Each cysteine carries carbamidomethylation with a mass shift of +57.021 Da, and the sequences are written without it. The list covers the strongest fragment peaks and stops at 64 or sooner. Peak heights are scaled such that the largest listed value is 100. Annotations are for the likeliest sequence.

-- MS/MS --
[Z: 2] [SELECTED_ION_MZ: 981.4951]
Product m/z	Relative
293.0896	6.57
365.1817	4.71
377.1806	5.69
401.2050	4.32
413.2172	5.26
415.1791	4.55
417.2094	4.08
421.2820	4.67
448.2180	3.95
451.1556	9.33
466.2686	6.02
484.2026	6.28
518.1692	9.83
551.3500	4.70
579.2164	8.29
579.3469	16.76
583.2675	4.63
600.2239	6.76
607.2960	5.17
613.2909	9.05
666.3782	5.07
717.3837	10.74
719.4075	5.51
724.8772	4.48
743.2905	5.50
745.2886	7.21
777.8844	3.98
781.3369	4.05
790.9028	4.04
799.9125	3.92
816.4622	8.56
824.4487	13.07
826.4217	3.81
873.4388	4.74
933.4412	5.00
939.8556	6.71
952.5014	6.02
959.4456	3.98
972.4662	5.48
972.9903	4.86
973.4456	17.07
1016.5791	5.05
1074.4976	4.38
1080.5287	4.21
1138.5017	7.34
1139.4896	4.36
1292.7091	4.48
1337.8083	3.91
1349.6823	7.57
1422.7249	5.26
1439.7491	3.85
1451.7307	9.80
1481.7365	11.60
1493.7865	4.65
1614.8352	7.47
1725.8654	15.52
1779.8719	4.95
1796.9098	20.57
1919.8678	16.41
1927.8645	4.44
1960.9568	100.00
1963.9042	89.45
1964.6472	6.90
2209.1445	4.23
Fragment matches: 365.1817 -> y3, 413.2172 -> b4-H2O, 613.2909 -> y5, 790.9028 -> b15-NH3++, 972.9903 -> precursor-NH3++, 1080.5287 -> b10, 1349.6823 -> b13, 1725.8654 -> b16, 1779.8719 -> b17-NH3, 1796.9098 -> b17
Candidates, best first:
1. IMSVVDPNHSGLVTFQAF - toss-up

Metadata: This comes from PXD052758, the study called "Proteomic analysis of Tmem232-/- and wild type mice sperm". The origin of the sample is Mus musculus. The proteins had been digested by trypsin. The experiment used timsTOF Pro as its mass spectrometer. Note that fragments of known charge are reported as if singly charged.